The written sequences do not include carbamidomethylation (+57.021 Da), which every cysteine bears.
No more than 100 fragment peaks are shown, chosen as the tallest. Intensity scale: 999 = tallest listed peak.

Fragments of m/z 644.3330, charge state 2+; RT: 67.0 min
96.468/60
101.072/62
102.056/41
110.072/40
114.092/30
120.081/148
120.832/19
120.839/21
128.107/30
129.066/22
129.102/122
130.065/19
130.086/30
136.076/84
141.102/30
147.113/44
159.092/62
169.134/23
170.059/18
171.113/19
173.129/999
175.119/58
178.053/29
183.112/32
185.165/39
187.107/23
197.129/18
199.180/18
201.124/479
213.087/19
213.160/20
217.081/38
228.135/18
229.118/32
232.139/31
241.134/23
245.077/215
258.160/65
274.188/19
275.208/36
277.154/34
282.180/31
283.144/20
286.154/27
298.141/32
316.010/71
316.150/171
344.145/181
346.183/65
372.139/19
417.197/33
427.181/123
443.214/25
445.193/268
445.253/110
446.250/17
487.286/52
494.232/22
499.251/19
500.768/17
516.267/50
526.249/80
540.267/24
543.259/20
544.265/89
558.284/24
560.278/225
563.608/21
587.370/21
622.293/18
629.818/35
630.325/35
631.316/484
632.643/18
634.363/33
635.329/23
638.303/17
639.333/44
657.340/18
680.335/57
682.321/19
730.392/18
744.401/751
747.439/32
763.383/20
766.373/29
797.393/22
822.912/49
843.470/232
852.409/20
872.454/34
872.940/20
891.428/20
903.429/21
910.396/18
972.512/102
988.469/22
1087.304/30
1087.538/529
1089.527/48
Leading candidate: TVDEVLADVNGR
Conf.: very strong
PTMs: none
Precursor error: +3.7 ppm
Bond coverage: 10 of 11
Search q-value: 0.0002
Source protein: Fgt-1 (WBGene00110565, A0A2A6B7N2)
Measured neutral mass: 1286.651 Da
Residues whose order the peaks leave open: T1-V2
Fragment matches: y1 (175.119); y2 (232.139); y3 (346.183); y4 (445.253); y5 (560.278); y6 (631.316); y7 (744.401); y8 (843.470); y9 (972.512); y10 (1087.538); b2 (201.124); b3 (316.150); b4 (445.193); b5 (544.265); b6 (657.340); b2-H2O (183.112); b3-H2O (298.141); b4-H2O (427.181); b5-H2O (526.249); b6-H2O (639.333); a2 (173.129); a4 (417.197); a5 (516.267); parent-H2O 2+ (635.329); internal-VL-CO (185.165); internal-VL (213.160); internal-DE-CO (217.081); internal-EV (229.118); internal-DE (245.077); internal-VDE (344.145); internal-VDEV (443.214); Imm-E (102.056)

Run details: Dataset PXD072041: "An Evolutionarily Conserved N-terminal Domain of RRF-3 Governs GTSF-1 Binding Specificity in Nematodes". The study's record names Caenorhabditis briggsae and Pristionchus pacificus. Experimental condition: material: whole animals (gravid adults); genotype: wild type; treatment: IgG control (rabbit IgG); time: adult; extract: immunoprecipitation. The proteins underwent trypsin digestion. Acquisition details: instrument Q Exactive Plus, fragmentation HCD.